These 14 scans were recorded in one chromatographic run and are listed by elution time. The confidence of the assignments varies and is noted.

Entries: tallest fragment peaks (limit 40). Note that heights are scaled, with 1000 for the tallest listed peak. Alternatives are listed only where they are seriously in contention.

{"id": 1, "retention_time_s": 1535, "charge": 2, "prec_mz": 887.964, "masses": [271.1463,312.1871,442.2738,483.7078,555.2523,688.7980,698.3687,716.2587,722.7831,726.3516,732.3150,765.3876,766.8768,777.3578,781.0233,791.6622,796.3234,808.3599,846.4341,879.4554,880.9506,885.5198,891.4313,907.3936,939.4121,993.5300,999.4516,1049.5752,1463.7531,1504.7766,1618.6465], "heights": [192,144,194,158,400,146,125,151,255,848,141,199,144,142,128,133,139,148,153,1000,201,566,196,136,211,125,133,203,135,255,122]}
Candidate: NRPAASEPVAPLPANDR (60%)
Assignments: 1049.58 y10 | 1504.78 y15 | 271.15 b2 | 726.35 b7 | 555.25 y5-NH3 | 765.39 y7-NH3 | 879.46 prec-NH3++

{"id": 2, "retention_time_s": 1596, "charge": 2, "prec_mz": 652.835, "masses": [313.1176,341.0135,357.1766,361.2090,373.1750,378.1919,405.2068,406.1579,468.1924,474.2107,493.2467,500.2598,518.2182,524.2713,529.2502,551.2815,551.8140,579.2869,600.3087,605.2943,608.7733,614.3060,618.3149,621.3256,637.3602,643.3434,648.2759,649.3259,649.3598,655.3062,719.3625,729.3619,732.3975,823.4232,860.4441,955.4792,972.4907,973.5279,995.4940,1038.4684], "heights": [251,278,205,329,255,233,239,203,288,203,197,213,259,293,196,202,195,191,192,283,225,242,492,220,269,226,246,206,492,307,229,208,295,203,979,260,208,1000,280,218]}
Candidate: YGPVNHIYVDK (90%)
Modified residues: none
Assignments: 361.21 y3 | 524.27 y4 | 637.36 y5

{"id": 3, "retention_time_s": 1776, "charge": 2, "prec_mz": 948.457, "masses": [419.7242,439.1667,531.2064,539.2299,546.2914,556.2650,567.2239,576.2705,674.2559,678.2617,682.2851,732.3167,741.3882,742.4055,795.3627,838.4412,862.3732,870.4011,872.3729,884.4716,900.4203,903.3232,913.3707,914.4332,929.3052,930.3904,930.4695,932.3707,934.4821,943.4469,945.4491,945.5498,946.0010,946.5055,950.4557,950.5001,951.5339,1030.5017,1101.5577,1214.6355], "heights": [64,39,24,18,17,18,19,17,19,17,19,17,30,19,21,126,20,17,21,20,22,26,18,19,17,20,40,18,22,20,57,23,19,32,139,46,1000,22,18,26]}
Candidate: TENEAHIQNEALLEER (60%)
Assignments: 546.29 y4 | 1101.56 y9 | 1214.64 y10 | 682.29 b6 | 795.36 b7

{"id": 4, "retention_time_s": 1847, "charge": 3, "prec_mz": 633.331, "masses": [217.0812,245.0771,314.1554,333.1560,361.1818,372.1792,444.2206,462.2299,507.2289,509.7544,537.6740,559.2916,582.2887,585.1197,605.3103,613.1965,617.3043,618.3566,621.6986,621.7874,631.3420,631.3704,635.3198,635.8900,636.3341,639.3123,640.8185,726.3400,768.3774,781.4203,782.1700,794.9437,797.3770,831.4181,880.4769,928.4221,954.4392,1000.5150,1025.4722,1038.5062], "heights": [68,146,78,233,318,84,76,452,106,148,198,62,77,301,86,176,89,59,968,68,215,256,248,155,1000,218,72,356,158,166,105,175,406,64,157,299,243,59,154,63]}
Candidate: HGDIRPENVVYVTSGVR (90%)
Modified residues: none
Assignments: 618.36 y6 | 781.42 y7 | 794.94 y14++ | 509.75 b9++ | 559.29 b10++ | 640.82 b11++

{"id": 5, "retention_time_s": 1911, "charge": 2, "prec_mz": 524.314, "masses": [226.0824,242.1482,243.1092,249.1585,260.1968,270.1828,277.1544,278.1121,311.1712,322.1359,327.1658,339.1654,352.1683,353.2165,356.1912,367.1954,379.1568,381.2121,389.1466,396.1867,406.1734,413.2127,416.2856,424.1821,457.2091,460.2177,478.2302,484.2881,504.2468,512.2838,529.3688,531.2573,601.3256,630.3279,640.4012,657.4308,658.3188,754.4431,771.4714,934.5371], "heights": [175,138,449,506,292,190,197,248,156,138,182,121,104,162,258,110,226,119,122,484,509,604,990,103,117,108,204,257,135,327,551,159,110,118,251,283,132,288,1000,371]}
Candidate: IYNQLGVIK (99%)
Modified residues: none
Assignments: 260.20 y2 | 416.29 y4 | 529.37 y5 | 657.43 y6 | 771.47 y7 | 934.54 y8 | 277.15 b2 | 640.40 y6-NH3 | 754.44 y7-NH3 | 249.16 a2 | 242.15 internal QL | 243.11 internal NQ | 270.18 internal LGV | 278.11 internal YN | 356.19 internal NQL | 406.17 internal YNQ | 413.21 internal NQLG

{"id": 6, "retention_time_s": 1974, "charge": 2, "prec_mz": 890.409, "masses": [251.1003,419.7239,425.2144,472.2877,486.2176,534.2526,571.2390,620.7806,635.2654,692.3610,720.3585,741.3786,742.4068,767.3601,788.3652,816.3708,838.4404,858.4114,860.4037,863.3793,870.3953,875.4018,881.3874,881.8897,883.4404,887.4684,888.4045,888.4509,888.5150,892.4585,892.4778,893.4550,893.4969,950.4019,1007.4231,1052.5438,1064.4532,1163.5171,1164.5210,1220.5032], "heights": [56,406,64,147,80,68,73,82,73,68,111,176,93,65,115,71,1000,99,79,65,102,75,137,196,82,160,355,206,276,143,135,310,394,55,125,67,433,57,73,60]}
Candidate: FGHYQM[Oxidation]DGLQDPLSR (60%)
Assignments: 472.29 y4 | 788.37 y13++ | 858.41 prec-CH4SO++ | 881.39 prec-H2O++ | 881.89 prec-NH3++

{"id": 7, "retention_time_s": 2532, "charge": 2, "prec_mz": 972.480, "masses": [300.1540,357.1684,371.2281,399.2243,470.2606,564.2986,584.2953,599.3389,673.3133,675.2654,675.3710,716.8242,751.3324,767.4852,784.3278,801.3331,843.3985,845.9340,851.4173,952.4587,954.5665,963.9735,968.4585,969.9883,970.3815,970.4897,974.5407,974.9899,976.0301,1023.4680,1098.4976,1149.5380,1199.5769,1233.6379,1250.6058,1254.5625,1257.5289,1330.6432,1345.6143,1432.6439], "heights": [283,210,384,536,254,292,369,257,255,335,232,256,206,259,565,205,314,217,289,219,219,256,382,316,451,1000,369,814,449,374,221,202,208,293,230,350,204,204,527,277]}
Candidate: LEGVLSPSHLEEMEFAR (90%)
Modified residues: none
Assignments: 1345.61 y11 | 673.31 y11++ | 1432.64 y12 | 716.82 y12++ | 851.42 y15++ | 300.15 b3 | 399.22 b4 | 599.34 b6 | 371.23 a4 | 963.97 prec-NH3++

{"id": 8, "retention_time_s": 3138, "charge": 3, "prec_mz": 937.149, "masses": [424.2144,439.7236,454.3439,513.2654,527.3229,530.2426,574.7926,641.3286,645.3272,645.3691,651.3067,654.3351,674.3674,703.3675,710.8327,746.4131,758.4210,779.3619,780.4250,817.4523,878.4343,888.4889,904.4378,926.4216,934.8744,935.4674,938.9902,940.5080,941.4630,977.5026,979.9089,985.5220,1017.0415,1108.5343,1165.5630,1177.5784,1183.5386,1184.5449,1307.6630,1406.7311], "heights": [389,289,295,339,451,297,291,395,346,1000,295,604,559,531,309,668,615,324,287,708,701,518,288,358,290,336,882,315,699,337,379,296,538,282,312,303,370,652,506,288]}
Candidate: EAQLAQYNYILVVGETEAATGQVSVR (90%)
Modified residues: none
Assignments: 645.37 y6 | 746.41 y7 | 817.45 y8 | 888.49 y9 | 513.27 b5 | 641.33 b6 | 1307.66 b11 | 1406.73 b12 | 424.21 b4-H2O

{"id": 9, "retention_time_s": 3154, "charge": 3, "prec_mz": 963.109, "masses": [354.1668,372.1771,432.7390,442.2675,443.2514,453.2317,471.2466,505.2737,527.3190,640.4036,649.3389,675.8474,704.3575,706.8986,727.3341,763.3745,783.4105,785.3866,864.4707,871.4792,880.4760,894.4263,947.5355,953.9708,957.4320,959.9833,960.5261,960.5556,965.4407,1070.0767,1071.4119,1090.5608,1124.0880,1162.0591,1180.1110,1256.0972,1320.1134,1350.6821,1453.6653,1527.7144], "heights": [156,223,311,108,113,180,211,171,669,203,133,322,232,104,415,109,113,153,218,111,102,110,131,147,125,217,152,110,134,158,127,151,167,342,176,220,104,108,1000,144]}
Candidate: TM[Oxidation]EWYTENPEWWGDVSGALLPHPR (60%)
Assignments: 947.54 y9 | 1320.11 y22++ | 1071.41 b8 | 957.43 prec-NH3+++

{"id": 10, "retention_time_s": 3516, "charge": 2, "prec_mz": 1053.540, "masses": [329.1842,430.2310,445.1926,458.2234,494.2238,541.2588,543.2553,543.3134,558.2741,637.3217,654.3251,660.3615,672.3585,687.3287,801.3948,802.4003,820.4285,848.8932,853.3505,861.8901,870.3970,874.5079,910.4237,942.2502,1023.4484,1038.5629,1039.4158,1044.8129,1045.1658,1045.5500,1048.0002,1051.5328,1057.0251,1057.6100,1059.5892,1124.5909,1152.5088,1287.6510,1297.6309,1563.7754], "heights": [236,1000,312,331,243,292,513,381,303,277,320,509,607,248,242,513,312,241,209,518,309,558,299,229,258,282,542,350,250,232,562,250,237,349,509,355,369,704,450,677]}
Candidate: LTNTLEFYSYTISDLLGR (90%)
Modified residues: none
Assignments: 660.36 y6 | 874.51 y8 | 1124.59 y10 | 1287.65 y11 | 1563.78 y13 | 329.18 b3 | 430.23 b4 | 543.31 b5 | 672.36 b6 | 802.40 b7-NH3 | 458.22 internal NTLE

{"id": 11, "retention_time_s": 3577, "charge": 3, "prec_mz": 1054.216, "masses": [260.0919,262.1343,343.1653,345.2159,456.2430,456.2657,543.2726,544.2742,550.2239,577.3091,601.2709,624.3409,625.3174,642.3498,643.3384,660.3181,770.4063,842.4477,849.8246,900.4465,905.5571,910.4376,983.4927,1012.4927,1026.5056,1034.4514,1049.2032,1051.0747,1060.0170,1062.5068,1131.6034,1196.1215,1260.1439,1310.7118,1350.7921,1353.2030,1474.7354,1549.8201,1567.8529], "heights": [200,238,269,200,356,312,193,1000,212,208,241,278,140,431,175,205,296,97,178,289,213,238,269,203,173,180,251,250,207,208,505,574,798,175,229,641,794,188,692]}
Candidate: IVDQSVQEYLTEYLELHPDVLESIISK (90%)
Modified residues: none
Assignments: 1131.60 y19++ | 1196.12 y20++ | 1260.14 y21++ | 1353.20 y23++ | 1474.74 y25++ | 983.49 y25+++ | 456.24 b4 | 543.27 b5 | 642.35 b6 | 770.41 b7 | 1062.51 b9 | 624.34 b6-H2O | 625.32 b6-NH3

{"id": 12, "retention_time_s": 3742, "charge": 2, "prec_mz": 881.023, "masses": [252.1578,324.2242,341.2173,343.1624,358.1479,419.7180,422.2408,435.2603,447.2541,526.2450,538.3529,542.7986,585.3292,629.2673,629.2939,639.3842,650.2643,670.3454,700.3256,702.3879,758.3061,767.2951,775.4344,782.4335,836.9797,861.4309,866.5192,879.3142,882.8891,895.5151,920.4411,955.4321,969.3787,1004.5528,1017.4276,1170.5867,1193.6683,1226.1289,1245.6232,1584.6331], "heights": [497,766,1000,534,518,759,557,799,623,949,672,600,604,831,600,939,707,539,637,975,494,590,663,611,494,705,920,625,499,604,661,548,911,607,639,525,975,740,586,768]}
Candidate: LPLLTDELLDAILPPK (90%)
Modified residues: none
Assignments: 341.22 y3 | 866.52 y8 | 324.22 b3 | 538.35 b5 | 782.43 b7 | 895.52 b8

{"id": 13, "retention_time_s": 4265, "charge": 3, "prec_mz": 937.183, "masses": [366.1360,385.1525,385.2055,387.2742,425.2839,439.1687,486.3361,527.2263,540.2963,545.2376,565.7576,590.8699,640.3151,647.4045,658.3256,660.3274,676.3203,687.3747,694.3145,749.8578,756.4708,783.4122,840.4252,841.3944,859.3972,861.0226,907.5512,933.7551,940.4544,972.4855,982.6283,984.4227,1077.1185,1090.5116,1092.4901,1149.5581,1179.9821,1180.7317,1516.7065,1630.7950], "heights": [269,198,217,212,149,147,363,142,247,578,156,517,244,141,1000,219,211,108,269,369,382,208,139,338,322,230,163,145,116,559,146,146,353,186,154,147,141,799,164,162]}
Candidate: ELC[Carbamidomethyl]AALPGMFPESIIPTLLQAAVLVR (90%)
Modified residues: carbamidomethylation on C3
Assignments: 387.27 y3 | 486.34 y4 | 756.47 y7 | 982.63 y9 | 1180.73 y11 | 590.87 y11++ | 647.40 y12++ | 545.24 b5 | 658.33 b6 | 1090.51 b10 | 1516.71 b14 | 385.15 b3-H2O | 527.23 b5-H2O | 640.32 b6-H2O | 540.30 internal PESII

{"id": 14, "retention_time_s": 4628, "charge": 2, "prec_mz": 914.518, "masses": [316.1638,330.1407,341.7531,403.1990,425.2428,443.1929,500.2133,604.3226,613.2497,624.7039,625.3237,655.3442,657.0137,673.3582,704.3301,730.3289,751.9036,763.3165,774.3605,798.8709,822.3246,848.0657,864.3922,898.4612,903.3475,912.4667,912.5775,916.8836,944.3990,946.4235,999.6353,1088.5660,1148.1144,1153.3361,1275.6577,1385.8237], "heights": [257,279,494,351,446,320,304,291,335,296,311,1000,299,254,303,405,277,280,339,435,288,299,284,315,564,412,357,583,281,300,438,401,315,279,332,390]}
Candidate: AEEIADTVMALILGLLR (60%)
Assignments: 999.64 y9 | 1385.82 y13 | 730.33 b7

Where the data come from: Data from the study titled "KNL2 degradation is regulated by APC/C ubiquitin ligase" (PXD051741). Organism of origin: Arabidopsis thaliana. The study asks how the kinetochore protein KNL2 is degraded in Arabidopsis and tests the role of the APC/C ubiquitin ligase. Tagged KNL2 was affinity-purified from Arabidopsis suspension cells, and the co-purified proteins were identified by gel-based LC-MS/MS to find interaction partners, including ubiquitin-pathway proteins. Digested with trypsin. Instrument used: maXis.